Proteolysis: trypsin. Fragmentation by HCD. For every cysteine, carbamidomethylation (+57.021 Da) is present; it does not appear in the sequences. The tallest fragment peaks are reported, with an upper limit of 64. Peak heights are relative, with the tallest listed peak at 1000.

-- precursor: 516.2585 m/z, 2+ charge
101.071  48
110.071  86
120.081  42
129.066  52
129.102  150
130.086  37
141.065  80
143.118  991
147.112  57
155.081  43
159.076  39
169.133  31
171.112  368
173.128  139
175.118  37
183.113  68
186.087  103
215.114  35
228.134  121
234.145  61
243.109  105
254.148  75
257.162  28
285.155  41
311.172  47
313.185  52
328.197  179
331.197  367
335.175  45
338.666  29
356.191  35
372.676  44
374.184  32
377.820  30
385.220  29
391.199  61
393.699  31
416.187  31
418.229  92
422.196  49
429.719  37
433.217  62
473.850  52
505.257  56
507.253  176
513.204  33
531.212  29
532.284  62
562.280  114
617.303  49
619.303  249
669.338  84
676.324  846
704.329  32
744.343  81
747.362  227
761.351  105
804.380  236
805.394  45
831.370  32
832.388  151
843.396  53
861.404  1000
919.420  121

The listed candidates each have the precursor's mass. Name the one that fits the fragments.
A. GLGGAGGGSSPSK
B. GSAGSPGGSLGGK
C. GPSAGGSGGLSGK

Option A, GLGGAGGGSSPSK. b and y ion matches: 17 for A, 1 for B and 2 for C.

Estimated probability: 0.99
Assignments:
* 147.112 = y1
* 234.145 = y2
* 331.197 = y3
* 418.229 = y4
* 505.257 = y5
* 562.280 = y6
* 619.303 = y7
* 676.324 = y8
* 338.666 = y8 2+
* 747.362 = y9
* 374.184 = y9 2+
* 804.380 = y10
* 861.404 = y11
* 171.112 = b2
* 228.134 = b3
* 285.155 = b4
* 356.191 = b5
* 129.102 = y1-H2O
* 130.086 = y1-NH3
* 313.185 = y3-H2O
* 843.396 = y11-H2O
* 422.196 = y11-H2O 2+
* 143.118 = a2
* 257.162 = a4
* 328.197 = a5
* 507.253 = precursor-H2O 2+
* 101.071 = int GA-CO
* 129.066 = int GA
* 186.087 = int GGA
* 243.109 = int GGAG